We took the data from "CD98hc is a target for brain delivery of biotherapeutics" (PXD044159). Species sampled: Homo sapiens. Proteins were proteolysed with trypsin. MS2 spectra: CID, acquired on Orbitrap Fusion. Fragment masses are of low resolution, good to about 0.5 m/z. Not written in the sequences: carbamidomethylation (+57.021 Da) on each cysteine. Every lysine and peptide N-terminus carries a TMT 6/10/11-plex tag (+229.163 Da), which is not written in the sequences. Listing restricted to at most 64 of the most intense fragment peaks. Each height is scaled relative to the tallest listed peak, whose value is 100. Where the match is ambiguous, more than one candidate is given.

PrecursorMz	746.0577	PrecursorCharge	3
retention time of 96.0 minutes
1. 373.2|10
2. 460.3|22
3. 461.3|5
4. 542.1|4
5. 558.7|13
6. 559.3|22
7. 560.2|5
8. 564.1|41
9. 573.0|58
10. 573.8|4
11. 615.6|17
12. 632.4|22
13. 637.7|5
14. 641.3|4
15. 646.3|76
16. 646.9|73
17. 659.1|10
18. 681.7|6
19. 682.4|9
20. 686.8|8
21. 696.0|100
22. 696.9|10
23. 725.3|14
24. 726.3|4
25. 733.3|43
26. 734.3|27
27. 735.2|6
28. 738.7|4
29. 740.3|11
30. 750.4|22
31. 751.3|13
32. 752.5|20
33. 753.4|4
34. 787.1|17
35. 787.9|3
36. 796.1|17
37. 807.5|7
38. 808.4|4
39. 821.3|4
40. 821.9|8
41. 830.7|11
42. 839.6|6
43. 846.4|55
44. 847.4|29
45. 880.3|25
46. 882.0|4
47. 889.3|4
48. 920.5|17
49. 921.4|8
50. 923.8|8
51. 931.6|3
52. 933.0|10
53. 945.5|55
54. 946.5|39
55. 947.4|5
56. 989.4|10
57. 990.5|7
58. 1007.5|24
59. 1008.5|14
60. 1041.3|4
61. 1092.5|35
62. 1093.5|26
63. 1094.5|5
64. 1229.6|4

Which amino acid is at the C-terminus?
Arginine, R.

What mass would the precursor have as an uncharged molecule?
Result 2235.151 Da; calc: (m/z − 1.00728) × 3.

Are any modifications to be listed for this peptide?
No, there is none to report.

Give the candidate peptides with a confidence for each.
QYNDGLSHFVISSVSPTR
Confidence in the match: 99%
Alternative assignments: none close

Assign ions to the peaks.
373.2 y3 | 460.3 y4 | 461.3 y4 iso1 | 559.3 y5 | 560.2 y5 iso1 | 573.0 b8^2+ or y16^3+ | 615.6 y11^2+ | 646.3 y6 | 659.1 y12^2+ | 686.8 b10-H2O^2+ | 696.0 b10^2+ | 733.3 y7 | 734.3 y7 iso1 | 740.3 prec-H2O^3+ | 750.4 b4 | 751.3 b4 iso1 | 752.5 b11^2+ | 787.1 b12-H2O^2+ | 796.1 b12^2+ | 839.6 b13^2+ | 846.4 y8 | 847.4 y8 iso1 | 920.5 b6 | 921.4 b6 iso1 | 945.5 y9 | 946.5 y9 iso1 | 989.4 b7-H2O | 1007.5 b7 | 1008.5 b7 iso1 | 1092.5 y10 | 1093.5 y10 iso1 | 1229.6 y11

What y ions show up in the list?
y3, y4, y5, y6, y7, y8, y9, y10, y11 and y12.